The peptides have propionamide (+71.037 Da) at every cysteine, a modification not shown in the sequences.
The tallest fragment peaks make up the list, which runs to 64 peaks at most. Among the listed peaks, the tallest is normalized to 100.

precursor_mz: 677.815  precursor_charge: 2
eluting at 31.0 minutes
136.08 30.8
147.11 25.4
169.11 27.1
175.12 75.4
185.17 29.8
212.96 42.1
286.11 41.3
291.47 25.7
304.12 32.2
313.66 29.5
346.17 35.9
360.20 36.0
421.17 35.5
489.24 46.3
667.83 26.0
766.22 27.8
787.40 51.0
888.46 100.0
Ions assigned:
175.12 y(1) +R
360.20 y(3) +AN
489.24 y(4) +E
787.40 y(7) +ANI
888.46 y(8) +T
304.12 b(3) +SDT
286.11 b(3)-H2O
136.08 immonium Y
Best match: SDTYTANIEANR
Estimated confidence: secure
Competing matches: nothing close
PTMs: none
Calculated monoisotopic mass: 1353.6161 Da
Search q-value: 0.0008
Residues whose order the peaks leave open: S1-T3, A6-I8, A10-N11

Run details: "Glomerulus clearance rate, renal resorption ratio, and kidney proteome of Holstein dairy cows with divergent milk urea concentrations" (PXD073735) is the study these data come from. The sample derives from Bos taurus. Sample details: strain: German Holstein; material: kidney cortex and medulla; medium: total mixed ration, 15% crude protein. Proteins were cut into peptides with trypsin. Instrument: Q Exactive HF.